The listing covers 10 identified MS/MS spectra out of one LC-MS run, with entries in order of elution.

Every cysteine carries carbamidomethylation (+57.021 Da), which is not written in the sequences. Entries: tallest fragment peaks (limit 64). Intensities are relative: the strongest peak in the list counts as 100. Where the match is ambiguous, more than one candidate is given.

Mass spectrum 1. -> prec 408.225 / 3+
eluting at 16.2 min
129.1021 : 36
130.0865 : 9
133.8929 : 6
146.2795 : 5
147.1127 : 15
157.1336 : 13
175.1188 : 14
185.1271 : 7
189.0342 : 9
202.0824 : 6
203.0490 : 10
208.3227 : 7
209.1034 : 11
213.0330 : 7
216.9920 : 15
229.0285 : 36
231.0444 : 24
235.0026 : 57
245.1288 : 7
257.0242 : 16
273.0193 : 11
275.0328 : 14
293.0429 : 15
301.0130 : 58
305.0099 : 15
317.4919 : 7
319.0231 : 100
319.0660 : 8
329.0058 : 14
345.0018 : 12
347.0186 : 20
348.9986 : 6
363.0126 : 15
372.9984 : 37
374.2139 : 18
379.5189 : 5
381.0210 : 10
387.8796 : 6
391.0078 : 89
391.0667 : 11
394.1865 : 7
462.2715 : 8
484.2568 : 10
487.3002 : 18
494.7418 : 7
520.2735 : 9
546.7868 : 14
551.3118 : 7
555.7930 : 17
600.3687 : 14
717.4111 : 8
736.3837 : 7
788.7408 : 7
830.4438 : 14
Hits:
- LAAHNTQLQAR, 0.90
Theoretical neutral mass: 1221.6578 Da
Explained intensity: 13%
Order not fixed by the main ion series: L1-A2, N5-Q7, Q9-A10
Marked peaks:
* 487.3002 = y4+
* 374.2139 = y3+
* 546.7868 = y10-NH3++
* 175.1188 = y1+
* 830.4438 = y7+
* 157.1336 = a2+
* 484.2568 = y8++
* 736.3837 = b7+
* 245.1288 = b5-H2O++
* 185.1271 = b2+

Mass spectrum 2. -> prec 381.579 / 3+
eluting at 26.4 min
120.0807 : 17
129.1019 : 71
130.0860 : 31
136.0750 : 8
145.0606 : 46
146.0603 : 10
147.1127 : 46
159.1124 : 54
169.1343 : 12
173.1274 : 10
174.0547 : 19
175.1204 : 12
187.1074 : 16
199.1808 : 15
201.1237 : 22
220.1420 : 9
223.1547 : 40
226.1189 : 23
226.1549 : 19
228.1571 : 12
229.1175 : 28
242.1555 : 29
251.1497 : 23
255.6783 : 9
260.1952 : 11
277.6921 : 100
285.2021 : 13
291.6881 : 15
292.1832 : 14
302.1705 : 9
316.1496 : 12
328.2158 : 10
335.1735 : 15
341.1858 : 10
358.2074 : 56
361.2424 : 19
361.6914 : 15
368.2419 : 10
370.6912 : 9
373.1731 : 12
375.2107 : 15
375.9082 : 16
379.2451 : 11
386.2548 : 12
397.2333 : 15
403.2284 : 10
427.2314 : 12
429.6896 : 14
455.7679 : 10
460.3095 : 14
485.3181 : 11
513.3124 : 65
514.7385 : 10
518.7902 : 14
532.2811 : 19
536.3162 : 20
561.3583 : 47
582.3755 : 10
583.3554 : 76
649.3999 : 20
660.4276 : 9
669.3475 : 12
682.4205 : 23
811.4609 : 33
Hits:
- RKTPVTVTLK, 0.99
Theoretical neutral mass: 1141.7183 Da
Explained intensity: 27%
Order not fixed by the main ion series: R1-K2
Marked peaks:
* 129.1019 = y1-H2O+
* 561.3583 = y5+
* 147.1127 = y1+
* 130.0860 = y1-NH3+
* 242.1555 = b4++
* 361.2424 = y3+
* 375.9082 = p-NH3+++
* 291.6881 = b5++
* 460.3095 = y4+
* 285.2021 = b2+
* 386.2548 = b3+
* 260.1952 = y2+
* 379.2451 = y7++
* 582.3755 = b5+
* 368.2419 = b3-H2O+
* 302.1705 = internal TVT
* 660.4276 = y6+
Likely interfering peptide: SGSVEVPKPNK (3+), giving b2+ 145.0606, y3+ 358.2074, y5+ 583.3554, y6+ 682.4205, y7+ 811.4609

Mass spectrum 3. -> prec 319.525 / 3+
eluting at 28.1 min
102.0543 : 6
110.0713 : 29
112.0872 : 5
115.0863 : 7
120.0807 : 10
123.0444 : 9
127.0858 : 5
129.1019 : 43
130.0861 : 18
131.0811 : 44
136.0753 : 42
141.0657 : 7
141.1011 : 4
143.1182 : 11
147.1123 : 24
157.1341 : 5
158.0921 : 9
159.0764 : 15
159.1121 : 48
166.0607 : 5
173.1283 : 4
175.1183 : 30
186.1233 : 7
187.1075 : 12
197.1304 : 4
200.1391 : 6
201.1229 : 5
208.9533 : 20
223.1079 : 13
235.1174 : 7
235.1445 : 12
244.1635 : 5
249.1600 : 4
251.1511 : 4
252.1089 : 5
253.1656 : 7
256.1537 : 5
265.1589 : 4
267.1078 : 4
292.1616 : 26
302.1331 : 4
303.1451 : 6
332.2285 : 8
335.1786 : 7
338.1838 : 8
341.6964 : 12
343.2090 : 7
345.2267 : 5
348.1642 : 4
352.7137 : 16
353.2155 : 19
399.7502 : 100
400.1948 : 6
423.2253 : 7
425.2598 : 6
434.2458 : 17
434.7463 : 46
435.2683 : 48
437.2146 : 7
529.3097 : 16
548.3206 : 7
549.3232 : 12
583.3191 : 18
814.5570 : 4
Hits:
- SALRPSGLR, 0.99
Theoretical neutral mass: 955.5563 Da
Explained intensity: 32%
Order not fixed by the main ion series: P5-S6, G7-L8
Marked peaks:
* 399.7502 = y7++
* 435.2683 = y8++
* 131.0811 = a2+
* 175.1183 = y1+
* 529.3097 = y5+
* 159.0764 = b2+
* 158.0921 = y1-NH3+
* 343.2090 = y6++
* 141.0657 = b2-H2O+
* 345.2267 = y3+
* 244.1635 = a3+
* 112.0872 = imm R-NH3
* 256.1537 = y5-H2O++
* 265.1589 = y5++

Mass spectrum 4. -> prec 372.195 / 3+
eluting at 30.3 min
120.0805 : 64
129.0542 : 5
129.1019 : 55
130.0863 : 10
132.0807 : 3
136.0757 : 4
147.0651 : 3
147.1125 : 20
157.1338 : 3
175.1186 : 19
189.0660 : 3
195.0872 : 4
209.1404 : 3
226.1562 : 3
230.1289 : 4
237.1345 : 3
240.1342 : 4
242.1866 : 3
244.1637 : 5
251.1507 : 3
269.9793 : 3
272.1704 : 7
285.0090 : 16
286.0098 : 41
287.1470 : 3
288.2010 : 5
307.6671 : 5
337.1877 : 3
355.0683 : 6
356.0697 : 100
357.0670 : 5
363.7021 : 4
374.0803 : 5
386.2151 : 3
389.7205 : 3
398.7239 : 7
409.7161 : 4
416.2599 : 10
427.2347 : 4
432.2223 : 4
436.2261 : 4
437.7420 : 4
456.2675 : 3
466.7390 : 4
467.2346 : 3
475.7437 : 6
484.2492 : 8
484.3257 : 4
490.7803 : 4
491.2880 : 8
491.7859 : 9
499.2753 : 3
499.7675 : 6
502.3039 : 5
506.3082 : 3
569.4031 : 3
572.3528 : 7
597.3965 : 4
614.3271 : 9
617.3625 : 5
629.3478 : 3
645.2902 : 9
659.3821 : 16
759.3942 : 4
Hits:
- FNGHSGVQLR, 0.99
Theoretical neutral mass: 1113.5679 Da
Explained intensity: 24%
Order not fixed by the main ion series: F1-N2, G6-V7
Marked peaks:
* 120.0805 = imm F
* 175.1186 = y1+
* 659.3821 = y6+
* 416.2599 = y3+
* 572.3528 = y5+
* 398.7239 = y7++
* 475.7437 = y9-NH3++
* 288.2010 = y2+
* 427.2347 = y8++
* 389.7205 = y7-H2O++

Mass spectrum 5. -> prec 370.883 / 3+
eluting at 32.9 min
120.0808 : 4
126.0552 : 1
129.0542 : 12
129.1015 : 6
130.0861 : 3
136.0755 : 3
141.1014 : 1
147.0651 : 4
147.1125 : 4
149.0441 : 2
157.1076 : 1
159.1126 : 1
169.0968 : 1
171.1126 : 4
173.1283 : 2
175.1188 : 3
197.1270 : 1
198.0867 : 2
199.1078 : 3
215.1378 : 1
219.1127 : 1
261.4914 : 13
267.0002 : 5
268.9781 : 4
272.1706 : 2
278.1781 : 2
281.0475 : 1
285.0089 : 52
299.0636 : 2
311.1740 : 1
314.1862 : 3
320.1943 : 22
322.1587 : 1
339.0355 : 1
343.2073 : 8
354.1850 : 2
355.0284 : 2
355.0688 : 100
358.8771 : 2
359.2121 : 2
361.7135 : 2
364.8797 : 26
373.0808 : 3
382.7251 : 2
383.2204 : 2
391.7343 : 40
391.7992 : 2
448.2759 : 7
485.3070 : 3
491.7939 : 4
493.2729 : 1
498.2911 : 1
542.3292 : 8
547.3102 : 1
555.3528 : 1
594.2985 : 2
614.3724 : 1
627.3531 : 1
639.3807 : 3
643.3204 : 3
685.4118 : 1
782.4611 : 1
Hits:
- QSLPASVRPR, 0.99
Theoretical neutral mass: 1109.6305 Da
Explained intensity: 28%
Protein: MAP7 domain-containing protein 1 isoform X2 (Map7d1, A0A9J7FCK6)
Organism: Cricetulus griseus
Order not fixed by the main ion series: S6-R8
Marked peaks:
* 391.7343 = y7++
* 364.8797 = p-H2O+++
* 261.4914 = y7+++
* 343.2073 = y6++
* 448.2759 = y8++
* 491.7939 = y9++
* 175.1188 = y1+
* 198.0867 = b2-H2O+
* 382.7251 = y7-H2O++
* 272.1706 = y2+
* 383.2204 = y7-NH3++
* 311.1740 = b3-H2O+
* 614.3724 = y5+
* 782.4611 = y7+
* 685.4118 = y6+
* 157.1076 = y1-H2O+

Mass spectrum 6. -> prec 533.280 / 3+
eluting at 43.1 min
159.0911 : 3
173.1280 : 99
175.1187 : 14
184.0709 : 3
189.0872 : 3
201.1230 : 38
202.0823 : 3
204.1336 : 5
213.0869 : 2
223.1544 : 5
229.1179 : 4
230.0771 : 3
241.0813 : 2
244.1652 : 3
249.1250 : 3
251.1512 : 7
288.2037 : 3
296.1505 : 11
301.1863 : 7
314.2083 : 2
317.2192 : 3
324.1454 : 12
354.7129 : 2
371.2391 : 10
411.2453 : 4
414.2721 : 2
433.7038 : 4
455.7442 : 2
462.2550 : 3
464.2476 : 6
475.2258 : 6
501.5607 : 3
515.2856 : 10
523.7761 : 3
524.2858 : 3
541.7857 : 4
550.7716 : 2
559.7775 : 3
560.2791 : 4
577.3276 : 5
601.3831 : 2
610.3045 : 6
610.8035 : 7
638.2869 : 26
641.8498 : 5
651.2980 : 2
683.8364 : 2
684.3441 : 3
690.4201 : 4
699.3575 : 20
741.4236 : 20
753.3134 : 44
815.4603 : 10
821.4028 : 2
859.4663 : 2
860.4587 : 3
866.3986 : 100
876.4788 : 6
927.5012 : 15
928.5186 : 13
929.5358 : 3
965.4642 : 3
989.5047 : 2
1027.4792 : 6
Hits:
- TVDSLGQGTRPDPVR, 0.90
Theoretical neutral mass: 1596.8220 Da
Explained intensity: 31%
Protein: ATP-dependent RNA helicase (Ddx10, G3HFP5)
Organism: Cricetulus griseus
Order not fixed by the main ion series: T1-V2, S4-L5, G6-D12, P13-V14
Marked peaks:
* 173.1280 = a2+
* 201.1230 = b2+
* 699.3575 = y13++
* 175.1187 = y1+
* 371.2391 = y3+
* 641.8498 = y12++
* 541.7857 = y10++
Likely interfering peptide: TVIDYNGER (2+), giving b3+ 314.2083, y4+ 475.2258, y5+ 638.2869, y6+ 753.3134, y7+ 866.3986, y8+ 965.4642

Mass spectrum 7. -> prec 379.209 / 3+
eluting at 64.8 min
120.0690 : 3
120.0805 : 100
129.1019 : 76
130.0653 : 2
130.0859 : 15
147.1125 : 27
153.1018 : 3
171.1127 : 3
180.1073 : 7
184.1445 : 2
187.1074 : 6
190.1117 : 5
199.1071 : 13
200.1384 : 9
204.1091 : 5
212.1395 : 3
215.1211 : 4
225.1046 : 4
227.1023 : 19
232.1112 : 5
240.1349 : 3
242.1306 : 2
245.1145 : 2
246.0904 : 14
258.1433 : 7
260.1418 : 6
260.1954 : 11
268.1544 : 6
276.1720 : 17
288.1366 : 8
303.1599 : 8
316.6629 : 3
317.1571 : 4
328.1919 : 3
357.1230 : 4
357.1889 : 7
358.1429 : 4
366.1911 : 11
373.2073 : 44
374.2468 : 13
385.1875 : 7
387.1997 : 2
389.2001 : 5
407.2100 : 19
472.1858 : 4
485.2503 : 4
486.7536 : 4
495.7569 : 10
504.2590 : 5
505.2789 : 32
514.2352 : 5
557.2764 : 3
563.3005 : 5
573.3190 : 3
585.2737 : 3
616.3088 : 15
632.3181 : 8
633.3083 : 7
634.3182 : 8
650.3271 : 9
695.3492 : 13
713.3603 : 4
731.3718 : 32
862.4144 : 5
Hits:
- KTWFSIPEK, 0.99
Theoretical neutral mass: 1134.6073 Da
Explained intensity: 46%
Protein: Dihydrofolate reductase (DHFR, Q2MH30)
Organism: Cricetulus griseus
Order not fixed by the main ion series: T2-F4, P7-E8
Marked peaks:
* 120.0805 = imm F
* 129.1019 = y1-H2O+
* 373.2073 = y3+
* 147.1125 = y1+
* 130.0859 = y1-NH3+
* 650.3271 = b5+
* 632.3181 = b5-H2O+
* 258.1433 = y2-H2O+
* 633.3083 = b5-NH3+
* 187.1074 = y3++
* 504.2590 = y8++
* 563.3005 = b4+
* 317.1571 = b5-NH3++
* 212.1395 = b2-H2O+
* 573.3190 = y5+
* 316.6629 = b5-H2O++
Likely interfering peptide: FKMPEMNIK (3+), giving y2+ 260.1954, b2+ 276.1720, b3+ 407.2100, y4+ 505.2789, y5+ 634.3182, y6+ 731.3718, y7+ 862.4144

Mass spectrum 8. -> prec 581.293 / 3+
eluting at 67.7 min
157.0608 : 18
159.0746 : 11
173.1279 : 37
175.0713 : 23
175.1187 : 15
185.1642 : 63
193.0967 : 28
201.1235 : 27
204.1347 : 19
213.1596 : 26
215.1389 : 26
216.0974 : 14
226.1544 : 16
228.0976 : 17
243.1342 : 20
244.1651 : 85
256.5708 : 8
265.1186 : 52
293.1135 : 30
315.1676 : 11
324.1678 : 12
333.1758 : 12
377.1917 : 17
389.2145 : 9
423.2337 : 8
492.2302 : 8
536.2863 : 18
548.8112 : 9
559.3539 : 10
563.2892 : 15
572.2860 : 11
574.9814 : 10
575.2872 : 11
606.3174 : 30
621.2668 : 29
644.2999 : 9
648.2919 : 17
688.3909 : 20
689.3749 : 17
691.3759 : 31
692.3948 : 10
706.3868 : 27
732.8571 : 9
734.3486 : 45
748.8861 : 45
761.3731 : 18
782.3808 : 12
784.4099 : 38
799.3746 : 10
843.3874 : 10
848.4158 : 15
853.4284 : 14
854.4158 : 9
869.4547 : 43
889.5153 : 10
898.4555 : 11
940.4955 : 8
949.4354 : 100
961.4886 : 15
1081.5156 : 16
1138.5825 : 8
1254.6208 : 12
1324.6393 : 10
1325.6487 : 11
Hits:
- SSADGLDSGRGPGDLLPK, 0.90
Theoretical neutral mass: 1740.8642 Da
Explained intensity: 24%
Order not fixed by the main ion series: G5-L6, S8-L16, P17-K18
Marked peaks:
* 244.1651 = y2+
* 748.8861 = y15++
* 784.4099 = y16++
* 691.3759 = y14++
* 606.3174 = y12++
* 175.0713 = b2+
* 157.0608 = b2-H2O+
* 228.0976 = b3-H2O+
* 226.1544 = y2-H2O+
* 575.2872 = p-H2O+++
* 548.8112 = y11++
Likely interfering peptide: VSHVSTGGGASLELLEGK (3+), giving y2+ 204.1347, b3+ 324.1678, y3+ 333.1758, b4+ 423.2337, y6+ 688.3909, b9+ 782.3808

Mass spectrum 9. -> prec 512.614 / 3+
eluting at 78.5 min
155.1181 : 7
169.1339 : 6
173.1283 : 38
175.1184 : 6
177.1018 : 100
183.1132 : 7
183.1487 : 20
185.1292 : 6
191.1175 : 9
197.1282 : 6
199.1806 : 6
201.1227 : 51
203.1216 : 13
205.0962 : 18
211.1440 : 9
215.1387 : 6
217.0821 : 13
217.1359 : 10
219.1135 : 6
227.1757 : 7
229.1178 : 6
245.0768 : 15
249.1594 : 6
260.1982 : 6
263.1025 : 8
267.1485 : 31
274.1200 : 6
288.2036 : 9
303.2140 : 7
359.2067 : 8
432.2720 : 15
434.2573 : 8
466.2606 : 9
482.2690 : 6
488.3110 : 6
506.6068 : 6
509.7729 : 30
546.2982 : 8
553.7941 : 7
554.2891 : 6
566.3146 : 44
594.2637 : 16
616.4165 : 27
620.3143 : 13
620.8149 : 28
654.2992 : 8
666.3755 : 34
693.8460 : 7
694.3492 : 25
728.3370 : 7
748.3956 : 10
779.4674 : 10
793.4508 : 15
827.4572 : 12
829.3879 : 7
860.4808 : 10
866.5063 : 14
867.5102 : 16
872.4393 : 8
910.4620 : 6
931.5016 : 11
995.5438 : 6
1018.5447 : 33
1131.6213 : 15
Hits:
- GFSLLSAEDKEVLK, 0.99
Theoretical neutral mass: 1534.8243 Da
Explained intensity: 35%
Order not fixed by the main ion series: G1-F2, S3-L4, E8-K10, E11-V12, L13-K14
Marked peaks:
* 177.1018 = a2+
* 566.3146 = y10++
* 666.3755 = y12++
* 1018.5447 = y9+
* 509.7729 = y9++
* 205.0962 = b2+
* 1131.6213 = y10+
* 931.5016 = y8+
* 860.4808 = y7+
* 466.2606 = y8++
* 274.1200 = b3-H2O+
* 260.1982 = y2+
* 506.6068 = p-H2O+++
* 488.3110 = y4+

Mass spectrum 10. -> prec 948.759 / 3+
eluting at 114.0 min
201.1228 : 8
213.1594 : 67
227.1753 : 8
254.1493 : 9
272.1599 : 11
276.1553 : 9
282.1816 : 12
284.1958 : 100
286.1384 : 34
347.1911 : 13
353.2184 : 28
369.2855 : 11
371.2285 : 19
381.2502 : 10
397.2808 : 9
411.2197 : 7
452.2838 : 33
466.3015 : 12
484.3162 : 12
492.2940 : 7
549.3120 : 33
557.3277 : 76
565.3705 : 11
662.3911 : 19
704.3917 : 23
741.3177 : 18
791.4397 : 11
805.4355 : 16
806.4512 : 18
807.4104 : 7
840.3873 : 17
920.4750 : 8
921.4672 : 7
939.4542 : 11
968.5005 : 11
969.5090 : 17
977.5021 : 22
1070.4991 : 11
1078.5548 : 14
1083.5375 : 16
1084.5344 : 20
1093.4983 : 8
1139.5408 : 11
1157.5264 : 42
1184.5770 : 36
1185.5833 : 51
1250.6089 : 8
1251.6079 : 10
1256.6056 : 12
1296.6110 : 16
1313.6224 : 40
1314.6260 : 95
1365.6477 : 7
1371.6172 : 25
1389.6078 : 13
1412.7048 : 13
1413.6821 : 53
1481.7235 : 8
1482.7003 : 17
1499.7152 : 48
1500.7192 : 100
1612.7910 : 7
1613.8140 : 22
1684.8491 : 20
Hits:
- LIYGTVTEDNEDEDGDTGEELGGLFR, 0.90
Theoretical neutral mass: 2843.2621 Da
Explained intensity: 10%
Protein: BMS1, ribosome biogenesis factor (Bms1, G3HKS8)
Organism: Cricetulus griseus
Order not fixed by the main ion series: Y3-E13, G15-D16, G23-R26
Marked peaks:
* 549.3120 = y5+
* 977.5021 = y9+
* 662.3911 = y6+
* 1078.5548 = y10+
* 791.4397 = y7+
* 1251.6079 = y12+ M+1
* 1250.6089 = y12+
* 227.1753 = b2+
* 920.4750 = y8+
* 492.2940 = y4+
* 1365.6477 = y13+
Likely interfering peptide: GIDIQDVSMVVNYDMAK (2+), giving b3+ 286.1384, y6+ 741.3177, y7+ 840.3873, y8+ 939.4542, y9+ 1070.4991, y10+ 1157.5264, y11+ 1256.6056

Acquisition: The biological material was derived from Cricetulus griseus. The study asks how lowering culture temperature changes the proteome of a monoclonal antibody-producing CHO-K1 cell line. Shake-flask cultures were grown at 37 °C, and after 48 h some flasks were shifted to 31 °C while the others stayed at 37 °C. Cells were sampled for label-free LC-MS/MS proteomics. Recorded for this sample: strain: CHO-K1 (monoclonal antibody producing); material: cells; medium: SFM-II; treatment: temperature shift to 31 °C. Digested with trypsin. MS instrument: Orbitrap Eclipse | fragmentation: HCD.